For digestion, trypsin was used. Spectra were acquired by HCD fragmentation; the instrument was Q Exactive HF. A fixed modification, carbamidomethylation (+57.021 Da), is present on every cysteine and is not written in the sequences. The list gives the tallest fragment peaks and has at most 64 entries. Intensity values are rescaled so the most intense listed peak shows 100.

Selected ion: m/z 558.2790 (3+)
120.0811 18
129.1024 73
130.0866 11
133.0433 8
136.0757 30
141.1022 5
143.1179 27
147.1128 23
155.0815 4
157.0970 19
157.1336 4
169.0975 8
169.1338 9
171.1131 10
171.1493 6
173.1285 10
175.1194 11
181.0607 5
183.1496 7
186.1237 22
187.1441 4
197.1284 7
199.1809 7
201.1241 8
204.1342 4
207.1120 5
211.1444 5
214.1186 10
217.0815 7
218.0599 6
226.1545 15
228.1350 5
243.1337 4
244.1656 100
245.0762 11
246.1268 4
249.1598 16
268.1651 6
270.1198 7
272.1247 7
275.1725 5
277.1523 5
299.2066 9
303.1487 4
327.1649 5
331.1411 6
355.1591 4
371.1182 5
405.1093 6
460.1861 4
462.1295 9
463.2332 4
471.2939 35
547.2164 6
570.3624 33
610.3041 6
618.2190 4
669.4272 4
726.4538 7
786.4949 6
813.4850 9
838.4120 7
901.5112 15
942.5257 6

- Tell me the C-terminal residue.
  Residue: lysine (K).

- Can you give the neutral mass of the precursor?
  Mass (neutral) 1671.815 Da, computed as (m/z − 1.00728) × 3.

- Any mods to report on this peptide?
  No.

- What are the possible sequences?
  GVDECGIESGVVGGIPK
Assignment confidence: 99%

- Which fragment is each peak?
  147.1128 -> y1 | 244.1656 -> y2 | 471.2939 -> y5 | 570.3624 -> y6 | 669.4272 -> y7 | 726.4538 -> y8 | 813.4850 -> y9 | 942.5257 -> y10 | 157.0970 -> b2 | 272.1247 -> b3 | 618.2190 -> b6 | 130.0866 -> y1-NH3 | 226.1545 -> y2-H2O | 129.1024 -> a2 | 143.1179 -> GI-CO internal | 171.1131 -> GI internal | 183.1496 -> IP-CO internal | 211.1444 -> IP internal | 214.1186 -> VGG internal | 217.0815 -> ES internal | 218.0599 -> CG internal | 228.1350 -> GGI internal | 243.1337 -> IE internal | 245.0762 -> DE internal | 268.1651 -> GIP internal | 331.1411 -> CGI internal | 405.1093 -> DEC internal | 460.1861 -> ECGI internal | 462.1295 -> DECG internal | 133.0433 -> imm. C(cam)
Likely interfering peptide: LYEVFGMAGK/2 at m/z 557.78, with 204.1342 -> y2 | 275.1725 -> y3 | 277.1523 -> b2 | 463.2332 -> y5 | 610.3041 -> y6 | 838.4120 -> y8